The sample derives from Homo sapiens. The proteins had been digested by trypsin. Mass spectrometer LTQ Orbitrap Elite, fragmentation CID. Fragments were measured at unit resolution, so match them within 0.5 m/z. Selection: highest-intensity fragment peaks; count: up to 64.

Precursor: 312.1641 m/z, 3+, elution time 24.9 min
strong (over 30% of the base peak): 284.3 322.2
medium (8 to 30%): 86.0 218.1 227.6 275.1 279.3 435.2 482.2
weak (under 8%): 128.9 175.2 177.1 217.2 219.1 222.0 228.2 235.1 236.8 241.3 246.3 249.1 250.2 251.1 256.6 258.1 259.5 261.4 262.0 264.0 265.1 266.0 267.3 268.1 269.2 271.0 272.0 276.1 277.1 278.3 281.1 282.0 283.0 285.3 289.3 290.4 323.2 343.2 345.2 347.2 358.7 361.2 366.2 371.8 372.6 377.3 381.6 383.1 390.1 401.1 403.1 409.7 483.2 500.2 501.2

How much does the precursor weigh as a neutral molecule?
933.470 Da. Working: subtract the proton mass 1.00728 from the m/z, then multiply by 3.

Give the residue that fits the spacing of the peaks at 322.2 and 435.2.
Spacing 113.0 -> leucine or isoleucine (L/I), residue mass 113.1.

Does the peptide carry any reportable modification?
Yes, the peptide has oxidation on M6.

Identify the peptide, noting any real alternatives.
ERDVIM[+15.9949]R - very high

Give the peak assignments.
175.2 y1
322.2 y2
435.2 y3
218.1 y3++
500.2 b4
482.2 b4-H2O
86.0 imm(L/I)
483.2 b4-H2O isotope
501.2 b4 isotope

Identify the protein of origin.
Eukaryotic initiation factor 4A-I (EIF4A1, P60842), residues 310 to 316; it is shared, with other genes numbering 1.

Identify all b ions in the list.
b4.